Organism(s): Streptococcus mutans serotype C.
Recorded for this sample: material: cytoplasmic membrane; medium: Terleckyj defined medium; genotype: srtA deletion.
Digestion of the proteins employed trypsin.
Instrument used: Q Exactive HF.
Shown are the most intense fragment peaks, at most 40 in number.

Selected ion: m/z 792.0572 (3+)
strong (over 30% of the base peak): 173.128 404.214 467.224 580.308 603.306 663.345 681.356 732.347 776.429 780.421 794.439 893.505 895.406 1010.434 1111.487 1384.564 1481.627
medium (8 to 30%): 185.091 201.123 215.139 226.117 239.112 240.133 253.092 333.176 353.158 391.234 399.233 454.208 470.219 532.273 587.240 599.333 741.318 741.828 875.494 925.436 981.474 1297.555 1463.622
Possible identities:
1. ITHDLTIVPSWTDYEAQAGEK (confidence 0.99)
Modifications: none
Formula: C106H160N26O36
Matched intensity: 79%
From protein: Ribosomal protein L11 methyltransferase (prmA, A0AAX1K1T9)
Location: 120-140
Taxon: Streptococcus mutans
Measured neutral mass: 2373.150 Da
Marked peaks:
- 333.176: y_3
- 404.214: y_4
- 532.273: y_5
- 603.306: y_6
- 732.347: y_7
- 895.406: y_8
- 1010.434: y_9
- 1111.487: y_10
- 1297.555: y_11
- 1481.627: y_13
- 741.318: y_13^2
- 215.139: b_2
- 467.224: b_4
- 580.308: b_5
- 681.356: b_6
- 794.439: b_7
- 893.505: b_8
- 1463.622: y_13-18
- 663.345: b_6-18
- 776.429: b_7-18
- 875.494: b_8-18
- 185.091: internal PS
- 239.112: internal TH
- 253.092: internal HD